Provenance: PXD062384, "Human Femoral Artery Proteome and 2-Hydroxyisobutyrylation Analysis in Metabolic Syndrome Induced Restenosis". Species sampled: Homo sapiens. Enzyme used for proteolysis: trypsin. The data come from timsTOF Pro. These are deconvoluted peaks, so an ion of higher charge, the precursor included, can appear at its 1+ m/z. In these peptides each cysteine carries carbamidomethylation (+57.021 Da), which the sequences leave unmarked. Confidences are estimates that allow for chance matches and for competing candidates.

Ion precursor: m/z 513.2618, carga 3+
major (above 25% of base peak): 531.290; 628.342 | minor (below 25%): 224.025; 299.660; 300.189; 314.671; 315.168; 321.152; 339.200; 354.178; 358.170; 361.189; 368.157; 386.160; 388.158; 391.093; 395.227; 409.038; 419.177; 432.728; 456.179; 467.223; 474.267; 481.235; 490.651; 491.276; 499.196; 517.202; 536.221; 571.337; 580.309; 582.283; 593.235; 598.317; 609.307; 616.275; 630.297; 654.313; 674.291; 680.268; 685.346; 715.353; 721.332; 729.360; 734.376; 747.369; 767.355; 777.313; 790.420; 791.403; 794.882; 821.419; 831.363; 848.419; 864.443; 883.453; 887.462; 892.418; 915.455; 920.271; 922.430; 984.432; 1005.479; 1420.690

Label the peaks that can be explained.
300.189 is b3, 314.671 is y6(2+), 315.168 is int. LSGG, 339.200 is b4-H2O, 361.189 is y3, 474.267 is y4, 531.290 is y5, 582.283 is y11-H2O(2+), 598.317 is b7-H2O, 628.342 is y6, 654.313 is y13-H2O(2+), 729.360 is b8-H2O, 747.369 is b8, 791.403 is y7, 892.418 is b9-H2O, 922.430 is y8, 1005.479 is y9-H2O, 1420.690 is y14-H2O

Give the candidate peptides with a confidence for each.
#1 VLSGGTTMYPGIADR (0.99)

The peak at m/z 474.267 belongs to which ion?
Assignment for m/z 474.267: y4, i.e. the last 4 residues (IADR), charge 1+.

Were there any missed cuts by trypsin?
None were missed.

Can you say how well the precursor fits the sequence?
By calculation the m/z is 513.2608, which means an error of +1.9 ppm.